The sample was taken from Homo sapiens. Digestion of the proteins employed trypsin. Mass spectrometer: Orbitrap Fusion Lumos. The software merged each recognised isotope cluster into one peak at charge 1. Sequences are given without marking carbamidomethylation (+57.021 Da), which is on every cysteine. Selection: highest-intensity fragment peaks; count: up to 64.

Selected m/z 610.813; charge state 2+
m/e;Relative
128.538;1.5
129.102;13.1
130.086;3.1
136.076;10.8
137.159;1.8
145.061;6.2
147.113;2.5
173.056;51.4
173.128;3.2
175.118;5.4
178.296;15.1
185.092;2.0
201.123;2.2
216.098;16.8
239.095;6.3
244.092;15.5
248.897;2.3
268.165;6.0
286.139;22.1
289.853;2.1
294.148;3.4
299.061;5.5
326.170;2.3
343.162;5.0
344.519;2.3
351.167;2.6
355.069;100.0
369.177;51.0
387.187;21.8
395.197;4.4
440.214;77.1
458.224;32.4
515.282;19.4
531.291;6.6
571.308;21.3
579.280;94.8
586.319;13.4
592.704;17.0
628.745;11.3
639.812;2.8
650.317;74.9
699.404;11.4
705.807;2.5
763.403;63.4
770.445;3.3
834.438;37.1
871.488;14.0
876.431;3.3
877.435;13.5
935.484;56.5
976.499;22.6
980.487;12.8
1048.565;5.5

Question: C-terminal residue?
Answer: Lysine (K)

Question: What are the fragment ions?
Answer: [(440.214, "b(4)-H2O+"), (650.317, "y(5)+"), (763.403, "y(6)+"), (369.177, "b(3)-H2O+"), (834.438, "y(7)+"), (458.224, "b(4)+"), (387.187, "b(3)+"), (571.308, "b(5)+"), (586.319, "y(5)-CH4SO+"), (129.102, "y(1)-H2O+"), (699.404, "y(6)-CH4SO+"), (294.148, "y(2)+"), (770.445, "y(7)-CH4SO+"), (130.086, "y(1)-NH3+"), (147.113, "y(1)+")]

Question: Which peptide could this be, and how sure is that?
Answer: EEKALNLEM[Oxidation]K
Chance of being right: 0.99